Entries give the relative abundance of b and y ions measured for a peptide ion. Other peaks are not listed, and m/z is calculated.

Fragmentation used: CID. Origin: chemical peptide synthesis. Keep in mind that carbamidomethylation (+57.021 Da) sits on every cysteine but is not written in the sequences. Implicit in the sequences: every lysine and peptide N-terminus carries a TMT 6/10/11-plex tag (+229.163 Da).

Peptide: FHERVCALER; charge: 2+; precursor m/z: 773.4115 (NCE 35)
304.16 3 y2
377.24 15 b1
417.25 3 y3
452.25 5 y7 2+
488.28 9 y4
514.30 17 b2
516.77 5 y8 2+
529.77 2 b6 2+
565.29 11 b7 2+
585.30 14 y9 2+
621.83 14 b8 2+
643.34 48 b3
648.31 9 y5
686.36 82 b9 2+
747.38 29 y6
799.44 11 b4
898.51 5 b5
903.48 21 y7
1032.53 6 y8
1058.54 2 b6
1129.58 3 b7
1169.58 3 y9
1242.66 11 b8
1371.70 100 b9

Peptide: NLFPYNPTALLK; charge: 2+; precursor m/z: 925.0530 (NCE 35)
344.21 25 b1
376.28 13 y1
457.30 41 b2
489.36 11 y2
602.44 10 y3
604.37 73 b3
623.37 1 y9 2+
673.48 7 y4
696.91 2 y10 2+
701.42 2 b4
774.53 2 y5
864.48 9 b5
871.58 44 y6
978.52 27 b6
985.62 11 y7
1148.69 5 y8
1176.63 3 b8
1245.74 100 y9
1247.66 9 b9
1360.75 6 b10
1392.81 20 y10
1473.83 6 b11
1505.89 3 y11

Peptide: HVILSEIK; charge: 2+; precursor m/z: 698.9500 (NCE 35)
367.23 61 b1
376.28 35 y1
466.30 75 b2
489.36 48 y2
579.38 68 b3
618.40 19 y3
692.47 27 b4
705.43 44 y4
779.50 12 b5
818.52 69 y5
908.54 34 b6
931.60 100 y6
1021.62 19 b7
1030.67 64 y7